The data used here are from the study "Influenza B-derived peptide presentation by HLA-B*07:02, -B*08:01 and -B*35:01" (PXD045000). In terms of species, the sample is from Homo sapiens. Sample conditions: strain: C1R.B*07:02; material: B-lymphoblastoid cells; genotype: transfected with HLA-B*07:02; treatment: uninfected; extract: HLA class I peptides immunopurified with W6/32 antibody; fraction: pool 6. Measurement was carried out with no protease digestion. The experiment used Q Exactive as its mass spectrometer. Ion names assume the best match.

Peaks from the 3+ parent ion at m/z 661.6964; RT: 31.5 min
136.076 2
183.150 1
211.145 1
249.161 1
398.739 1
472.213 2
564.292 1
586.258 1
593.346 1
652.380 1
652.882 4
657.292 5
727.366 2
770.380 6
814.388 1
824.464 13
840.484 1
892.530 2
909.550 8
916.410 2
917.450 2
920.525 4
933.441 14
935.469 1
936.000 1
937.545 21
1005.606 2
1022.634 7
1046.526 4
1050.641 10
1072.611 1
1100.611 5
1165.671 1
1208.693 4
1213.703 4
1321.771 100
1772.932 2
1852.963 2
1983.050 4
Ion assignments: 937.545 -> b8 | 933.441 -> y8 | 824.464 -> b7 | 1050.641 -> b9 | 909.550 -> a8 | 1022.634 -> a9 | 770.380 -> y7 | 657.292 -> y6 | 1213.703 -> b10 | 920.525 -> b8-17 | 1046.526 -> y9 | 916.410 -> y8-17 | 472.213 -> y4 | 1772.932 -> y15 | 1852.963 -> y16-17 | 136.076 -> immonium Y | 183.150 -> a2 | 211.145 -> b2 | 586.258 -> y5
Best match: LPKNKENIIYLANHQST (secure, 99%)
Formula: C88H143N25O27 | Theoretical neutral mass: 1982.0585 Da | Bond coverage: 8 of 16 | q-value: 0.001